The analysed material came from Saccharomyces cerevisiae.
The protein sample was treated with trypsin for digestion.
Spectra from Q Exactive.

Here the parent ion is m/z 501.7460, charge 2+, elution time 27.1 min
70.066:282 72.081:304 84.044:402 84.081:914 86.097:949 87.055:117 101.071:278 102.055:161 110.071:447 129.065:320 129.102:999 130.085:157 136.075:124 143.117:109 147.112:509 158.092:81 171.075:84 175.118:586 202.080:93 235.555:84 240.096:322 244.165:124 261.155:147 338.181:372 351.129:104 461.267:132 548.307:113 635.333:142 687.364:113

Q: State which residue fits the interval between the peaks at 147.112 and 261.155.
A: Spacing 114.043 -> asparagine (N), residue mass 114.043.

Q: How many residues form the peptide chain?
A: The peptide has 9 residues.

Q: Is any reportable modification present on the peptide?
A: Modified: yes (cyclisation to pyroglutamate on the N-terminus).

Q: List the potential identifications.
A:
  (pyro)-QQQSSSLNK, probability 99%

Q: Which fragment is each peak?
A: 147.112 y1 +K | 261.155 y2 +N | 461.267 y4 +SL | 635.333 y6 +SS | 240.096 b2 +(pyro)-QQ | 129.102 y1-18 | 130.085 y1-17 | 351.129 b3-17 | 84.044 a1 | 84.081 immonium K-17 | 86.097 immonium L/I | 87.055 immonium N | 101.071 immonium Q

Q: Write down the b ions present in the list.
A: b2.

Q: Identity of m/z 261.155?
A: m/z 261.155: y2, the last 2 residues (NK), charge 1+.

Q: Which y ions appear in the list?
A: y1, y2, y4 and y6.

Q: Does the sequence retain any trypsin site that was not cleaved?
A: Count: 0.